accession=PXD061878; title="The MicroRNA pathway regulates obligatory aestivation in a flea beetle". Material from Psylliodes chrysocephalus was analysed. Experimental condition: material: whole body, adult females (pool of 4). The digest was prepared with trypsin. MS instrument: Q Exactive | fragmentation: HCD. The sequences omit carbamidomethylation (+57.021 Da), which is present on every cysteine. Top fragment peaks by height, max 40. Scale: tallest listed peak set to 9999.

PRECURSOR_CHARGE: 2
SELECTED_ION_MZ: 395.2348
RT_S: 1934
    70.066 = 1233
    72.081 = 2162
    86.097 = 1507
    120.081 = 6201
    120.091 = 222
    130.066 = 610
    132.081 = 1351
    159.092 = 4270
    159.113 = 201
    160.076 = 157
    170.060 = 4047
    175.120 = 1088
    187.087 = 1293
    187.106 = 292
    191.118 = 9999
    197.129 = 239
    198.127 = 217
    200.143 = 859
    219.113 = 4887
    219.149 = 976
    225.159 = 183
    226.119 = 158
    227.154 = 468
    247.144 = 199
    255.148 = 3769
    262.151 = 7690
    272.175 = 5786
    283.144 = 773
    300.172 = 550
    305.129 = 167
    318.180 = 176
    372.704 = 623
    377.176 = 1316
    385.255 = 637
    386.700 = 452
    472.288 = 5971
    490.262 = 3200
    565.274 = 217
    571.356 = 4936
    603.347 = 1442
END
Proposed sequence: AFVSLPR
How sure: 99%
Molecular formula: C37H60N10O9 | Matched intensity: 63% | Bond coverage: 5 of 6 | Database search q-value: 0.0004 | Organism: Psylliodes chrysocephalus
Peak assignments:
- 70.066: immonium P
- 72.081: immonium V
- 86.097: immonium L/I
- 120.081: immonium F
- 159.113: VS-CO internal
- 175.120: y(1)
- 187.106: VS internal
- 191.118: a(2)
- 219.113: b(2)
- 219.149: FV-CO internal
- 247.144: FV internal
- 255.148: y(2)-NH3
- 272.175: y(2)
- 300.172: b(3)-H2O
- 318.180: b(3)
- 385.255: y(3)
- 472.288: y(4)
- 571.356: y(5)